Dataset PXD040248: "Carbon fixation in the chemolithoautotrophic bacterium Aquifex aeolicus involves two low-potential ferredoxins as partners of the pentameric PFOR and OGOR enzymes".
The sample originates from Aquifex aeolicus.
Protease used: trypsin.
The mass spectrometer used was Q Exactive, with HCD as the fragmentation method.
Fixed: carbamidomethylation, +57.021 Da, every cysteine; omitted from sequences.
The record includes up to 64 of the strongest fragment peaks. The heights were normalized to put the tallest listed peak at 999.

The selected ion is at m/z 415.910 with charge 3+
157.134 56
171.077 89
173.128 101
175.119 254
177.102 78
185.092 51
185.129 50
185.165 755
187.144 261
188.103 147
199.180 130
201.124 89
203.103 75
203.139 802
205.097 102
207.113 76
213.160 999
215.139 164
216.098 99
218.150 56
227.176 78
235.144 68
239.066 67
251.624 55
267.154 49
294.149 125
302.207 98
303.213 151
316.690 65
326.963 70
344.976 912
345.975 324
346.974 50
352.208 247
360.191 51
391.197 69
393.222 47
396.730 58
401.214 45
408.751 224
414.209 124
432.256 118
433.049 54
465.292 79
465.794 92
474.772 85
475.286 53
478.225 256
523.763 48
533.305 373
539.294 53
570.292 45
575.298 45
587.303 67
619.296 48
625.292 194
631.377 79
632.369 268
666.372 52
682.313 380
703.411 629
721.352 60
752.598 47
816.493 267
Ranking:
* NTTLIAVTEKR: 99%
PTMs: none
Formula: C53H96N16O18
Monoisotopic mass: 1244.7089 Da
Share of listed intensity explained: 28%
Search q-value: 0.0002
Protein: Probable glycine dehydrogenase (decarboxylating) subunit 1 (gcvPA, O67193)
Protein positions: 417-427
Protein's organism: Aquifex aeolicus
Neutral mass: 1244.708 Da
Peak identities: {"y6": 703.411, "y4": 533.305, "y5": 632.369, "y7": 816.493, "y1": 175.119, "y6++": 352.208, "y7++": 408.751, "y2": 303.213, "a2": 188.103, "y3": 432.256, "b2": 216.098, "y8++ isotope": 465.794, "y8++": 465.292, "y5++": 316.690, "y4++": 267.154}